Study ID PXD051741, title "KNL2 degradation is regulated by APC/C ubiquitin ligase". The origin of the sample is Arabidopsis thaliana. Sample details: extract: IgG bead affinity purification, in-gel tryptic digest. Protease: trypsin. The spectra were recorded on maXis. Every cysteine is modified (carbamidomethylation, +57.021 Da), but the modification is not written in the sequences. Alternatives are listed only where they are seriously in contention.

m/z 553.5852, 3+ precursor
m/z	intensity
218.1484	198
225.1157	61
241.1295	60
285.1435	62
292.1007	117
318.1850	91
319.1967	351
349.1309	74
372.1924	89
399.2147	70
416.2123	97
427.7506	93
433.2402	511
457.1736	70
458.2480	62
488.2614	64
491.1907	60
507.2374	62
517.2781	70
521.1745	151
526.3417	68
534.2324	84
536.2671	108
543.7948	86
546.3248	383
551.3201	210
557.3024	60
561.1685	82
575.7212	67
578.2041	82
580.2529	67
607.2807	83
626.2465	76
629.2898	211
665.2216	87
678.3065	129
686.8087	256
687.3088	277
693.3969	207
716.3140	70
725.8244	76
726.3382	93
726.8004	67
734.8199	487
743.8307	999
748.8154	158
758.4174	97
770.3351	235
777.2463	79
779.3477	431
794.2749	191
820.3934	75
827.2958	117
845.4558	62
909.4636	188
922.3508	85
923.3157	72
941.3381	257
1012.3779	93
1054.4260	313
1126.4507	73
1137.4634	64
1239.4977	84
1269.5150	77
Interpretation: TANDGD(-18.01)HGSEFLNTAK, 0.70; alternatively TAND(-18.01)GDHGSEFLNTAK, 0.05
Labelled peaks for the first candidate: 218.1484 is y2; 292.1007 is internal GD(-18.01)H; 319.1967 is y3; 416.2123 is y4-NH3; 433.2402 is y4; 546.3248 is y5; 629.2898 is y12++; 686.8087 is y13++; 687.3088 is y13++ iso1; 693.3969 is y6; 734.8199 is y14-H2O++; 743.8307 is y14++; 770.3351 is y15-H2O++; 779.3477 is y15++; 909.4636 is y8